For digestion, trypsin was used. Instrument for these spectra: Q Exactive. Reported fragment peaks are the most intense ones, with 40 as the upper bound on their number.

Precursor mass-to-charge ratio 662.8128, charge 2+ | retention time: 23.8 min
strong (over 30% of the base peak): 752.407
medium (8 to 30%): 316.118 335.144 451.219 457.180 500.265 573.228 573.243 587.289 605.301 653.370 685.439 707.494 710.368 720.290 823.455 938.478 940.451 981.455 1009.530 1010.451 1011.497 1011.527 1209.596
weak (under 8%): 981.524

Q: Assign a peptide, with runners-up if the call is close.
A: DAEAWFNEKSK (confidence 99%)

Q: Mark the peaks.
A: 752.407 -> y6, 938.478 -> y7, 1009.530 -> y8, 1209.596 -> y10, 605.301 -> y10 2+, 316.118 -> b3, 573.228 -> b5, 720.290 -> b6